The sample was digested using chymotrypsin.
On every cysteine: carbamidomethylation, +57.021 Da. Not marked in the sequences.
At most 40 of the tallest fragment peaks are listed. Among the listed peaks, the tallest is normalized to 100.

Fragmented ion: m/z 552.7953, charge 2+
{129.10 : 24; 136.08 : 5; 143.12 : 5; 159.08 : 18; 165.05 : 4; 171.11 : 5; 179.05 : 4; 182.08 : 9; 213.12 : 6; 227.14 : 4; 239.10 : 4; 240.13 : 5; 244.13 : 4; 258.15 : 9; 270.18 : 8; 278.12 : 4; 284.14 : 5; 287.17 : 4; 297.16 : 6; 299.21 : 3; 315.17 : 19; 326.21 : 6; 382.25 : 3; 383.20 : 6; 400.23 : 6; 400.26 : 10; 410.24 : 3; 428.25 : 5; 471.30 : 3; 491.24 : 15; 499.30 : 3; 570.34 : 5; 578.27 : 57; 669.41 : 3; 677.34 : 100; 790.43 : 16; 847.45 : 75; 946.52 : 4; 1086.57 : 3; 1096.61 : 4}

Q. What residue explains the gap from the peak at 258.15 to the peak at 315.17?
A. The distance between the peaks is 57.02, which fits the residue mass of glycine (G), 57.02.

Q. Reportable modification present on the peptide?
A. No modification to report.

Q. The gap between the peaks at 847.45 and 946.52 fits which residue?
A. It works out to 99.07, which fits valine (V) (residue mass 99.07).

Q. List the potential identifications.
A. TGVGIVSGRVC [very strong]

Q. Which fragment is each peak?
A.
y1	179.05
y2	278.12
y4	491.24
y5	578.27
y6	677.34
y7	790.43
y8	847.45
y9	946.52
b2	159.08
b3	258.15
b4	315.17
b5	428.25
b3-H2O	240.13
b4-H2O	297.16
b5-H2O	410.24
a4	287.17
a5	400.26
internal GI-CO	143.12
internal GI	171.11
internal VSG	244.13
internal VGI	270.18
internal VSGR	400.23

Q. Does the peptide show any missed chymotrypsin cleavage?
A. No missed cleavages.

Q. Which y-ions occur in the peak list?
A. y1, y2, y4, y5, y6, y7, y8 and y9.